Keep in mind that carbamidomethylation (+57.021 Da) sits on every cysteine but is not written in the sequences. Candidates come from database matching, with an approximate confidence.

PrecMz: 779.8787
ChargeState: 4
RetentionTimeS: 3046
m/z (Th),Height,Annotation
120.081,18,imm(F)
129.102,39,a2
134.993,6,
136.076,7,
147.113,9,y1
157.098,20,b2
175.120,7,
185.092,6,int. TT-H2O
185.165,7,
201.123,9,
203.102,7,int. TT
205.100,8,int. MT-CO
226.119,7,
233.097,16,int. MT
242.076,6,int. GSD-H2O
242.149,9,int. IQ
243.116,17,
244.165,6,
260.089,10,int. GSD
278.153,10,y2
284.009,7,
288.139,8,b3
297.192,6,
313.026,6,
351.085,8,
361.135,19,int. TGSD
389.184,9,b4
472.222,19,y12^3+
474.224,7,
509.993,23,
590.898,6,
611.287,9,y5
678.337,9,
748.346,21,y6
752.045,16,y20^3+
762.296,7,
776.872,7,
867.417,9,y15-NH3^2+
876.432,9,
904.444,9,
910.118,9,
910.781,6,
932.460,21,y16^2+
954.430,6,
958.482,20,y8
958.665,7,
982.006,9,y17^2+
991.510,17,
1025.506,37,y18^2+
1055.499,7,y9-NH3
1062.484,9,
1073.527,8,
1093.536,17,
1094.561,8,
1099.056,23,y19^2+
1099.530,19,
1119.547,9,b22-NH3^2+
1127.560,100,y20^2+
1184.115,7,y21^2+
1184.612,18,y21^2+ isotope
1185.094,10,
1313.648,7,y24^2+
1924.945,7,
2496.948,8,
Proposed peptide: GVMTTGSDIGFSVIQAHDVQNPLHFGEMK selected as M+1 [0.90]
Mods: none
Monoisotopic mass: 3114.4903 Da
Explained intensity: 64%
Protein: Nuclear pore membrane glycoprotein 210 (NUP210, Q8TEM1)
Residues: 501-529
Taxon: Homo sapiens

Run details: Sample: Homo sapiens. Protease: trypsin. The technique used to fragment the peptides was HCD.